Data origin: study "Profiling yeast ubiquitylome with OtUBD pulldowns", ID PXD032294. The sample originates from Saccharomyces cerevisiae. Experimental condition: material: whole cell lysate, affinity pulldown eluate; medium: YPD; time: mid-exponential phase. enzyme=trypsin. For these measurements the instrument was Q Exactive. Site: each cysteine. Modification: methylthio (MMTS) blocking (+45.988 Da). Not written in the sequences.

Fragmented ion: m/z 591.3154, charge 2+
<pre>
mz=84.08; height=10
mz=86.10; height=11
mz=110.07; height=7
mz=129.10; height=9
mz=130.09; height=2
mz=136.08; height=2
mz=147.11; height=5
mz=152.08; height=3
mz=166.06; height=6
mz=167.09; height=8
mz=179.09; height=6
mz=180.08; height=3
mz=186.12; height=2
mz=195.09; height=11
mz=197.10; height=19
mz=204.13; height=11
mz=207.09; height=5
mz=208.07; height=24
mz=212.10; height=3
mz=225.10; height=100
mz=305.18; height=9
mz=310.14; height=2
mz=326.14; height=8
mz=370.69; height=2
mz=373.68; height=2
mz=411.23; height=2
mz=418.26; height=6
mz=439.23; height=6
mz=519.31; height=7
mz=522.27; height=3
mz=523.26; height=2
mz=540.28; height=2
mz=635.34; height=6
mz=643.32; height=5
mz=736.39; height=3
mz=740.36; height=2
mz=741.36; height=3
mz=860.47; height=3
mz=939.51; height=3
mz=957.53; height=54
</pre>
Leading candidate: SHPNNLTLTGK - confident, 99%
Formula: C50H84N16O17
Calculated monoisotopic mass: 1180.6200 Da
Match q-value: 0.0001
Protein match: Serine/threonine-protein kinase GIN4 (GIN4, Q12263)
Observed mass: 1180.616 Da
Residues whose order the peaks leave open: S1-H2, N4-L6
Fragment annotation: 147.11: y1; 204.13: y2; 305.18: y3; 418.26: y4; 519.31: y5; 860.47: y8; 957.53: y9; 225.10: b2; 439.23: b8++; 129.10: y1-H2O; 130.09: y1-NH3; 186.12: y2-H2O; 939.51: y9-H2O; 207.09: b2-H2O; 197.10: a2; 212.10: int PN; 326.14: int PNN; 84.08: immonium K-NH3; 86.10: immonium L/I; 110.07: immonium H